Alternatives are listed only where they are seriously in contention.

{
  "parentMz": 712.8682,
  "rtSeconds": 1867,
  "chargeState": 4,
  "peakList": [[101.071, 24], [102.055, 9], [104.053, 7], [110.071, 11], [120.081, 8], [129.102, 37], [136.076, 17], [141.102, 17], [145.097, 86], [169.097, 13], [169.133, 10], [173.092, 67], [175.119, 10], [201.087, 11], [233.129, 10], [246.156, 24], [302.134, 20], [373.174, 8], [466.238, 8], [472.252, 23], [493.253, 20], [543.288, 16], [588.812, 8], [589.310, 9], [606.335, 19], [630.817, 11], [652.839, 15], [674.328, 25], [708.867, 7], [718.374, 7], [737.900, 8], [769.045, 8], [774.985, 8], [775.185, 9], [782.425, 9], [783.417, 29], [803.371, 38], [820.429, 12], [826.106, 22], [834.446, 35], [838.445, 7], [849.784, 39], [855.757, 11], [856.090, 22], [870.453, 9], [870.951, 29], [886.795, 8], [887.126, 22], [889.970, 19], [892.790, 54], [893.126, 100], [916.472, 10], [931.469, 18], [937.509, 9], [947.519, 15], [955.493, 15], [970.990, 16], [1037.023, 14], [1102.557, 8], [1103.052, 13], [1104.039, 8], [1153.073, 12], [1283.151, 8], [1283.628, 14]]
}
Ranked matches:
* TAEAQGLYERLLKDESLKEMAPEAR (0.99)
Formula: C122H202N34O42S; Calculated mass: 2847.4437 Da; Intensity explained: 58%; Organism: Akkermansia muciniphila; Measured neutral mass: 2847.444 Da
Fragment ions: 175.119: y1; 246.156: y2; 472.252: y4; 543.288: y5; 674.328: y6; 803.371: y7; 931.469: y8; 466.238: y8++; 630.817: y11++; 783.417: y20+++; 826.106: y21+++; 849.784: y22+++; 892.790: y23+++; 916.472: y24+++; 173.092: b2; 302.134: b3; 373.174: b4; 145.097: a2; 141.102: int AP-CO; 169.097: int AP; 201.087: int AE; 101.071: immonium Q; 102.055: immonium E; 104.053: immonium M; 136.076: immonium Y; 893.126: y23+++ isotope

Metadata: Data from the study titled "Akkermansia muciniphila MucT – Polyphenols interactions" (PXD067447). Species: Akkermansia muciniphila ATCC BAA-835. Conditions of this sample: strain: MucT (ATCC BAA-835); material: cells; medium: basal medium; treatment: vehicle control; time: 21 h. The peptides come from proteins digested with trypsin. Instrument: Orbitrap Exploris 480 (fragmentation by HCD).